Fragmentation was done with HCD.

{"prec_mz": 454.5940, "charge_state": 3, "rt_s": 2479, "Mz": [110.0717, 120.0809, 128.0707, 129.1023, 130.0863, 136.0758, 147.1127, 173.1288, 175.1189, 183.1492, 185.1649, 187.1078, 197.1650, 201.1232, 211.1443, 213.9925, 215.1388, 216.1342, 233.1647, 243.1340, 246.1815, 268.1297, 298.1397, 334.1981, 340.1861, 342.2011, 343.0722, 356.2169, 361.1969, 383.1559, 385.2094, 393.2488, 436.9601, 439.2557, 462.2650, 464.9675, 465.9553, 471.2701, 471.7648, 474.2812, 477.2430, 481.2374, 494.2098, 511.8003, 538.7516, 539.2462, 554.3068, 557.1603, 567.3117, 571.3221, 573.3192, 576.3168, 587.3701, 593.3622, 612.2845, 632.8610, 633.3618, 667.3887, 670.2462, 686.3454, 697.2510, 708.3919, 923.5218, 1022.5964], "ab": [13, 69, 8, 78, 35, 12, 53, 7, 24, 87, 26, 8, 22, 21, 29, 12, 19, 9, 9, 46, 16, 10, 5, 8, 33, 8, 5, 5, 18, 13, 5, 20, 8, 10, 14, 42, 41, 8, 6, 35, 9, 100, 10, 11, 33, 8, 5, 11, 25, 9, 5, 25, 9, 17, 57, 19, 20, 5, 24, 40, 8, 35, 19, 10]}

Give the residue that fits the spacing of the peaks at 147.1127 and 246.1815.
Gap 99.0688: valine (V), residue mass 99.0684.

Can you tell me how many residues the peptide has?
The peptide has 12 residues.

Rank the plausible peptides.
{"PIEVSKDSIFVK": "firm"}

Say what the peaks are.
120.0809 immonium F; 129.1023 y1-H2O; 130.0863 y1-NH3; 147.1127 y1; 183.1492 a2; 211.1443 b2; 246.1815 y2; 340.1861 b3; 342.2011 internal-IEV; 385.2094 b7++; 393.2488 y3; 439.2557 b4; 462.2650 y8++; 511.8003 y9++; 567.3117 y10-H2O++; 576.3168 y10++; 593.3622 y5; 632.8610 y11++; 633.3618 y11++ 13C; 708.3919 y6; 923.5218 y8; 1022.5964 y9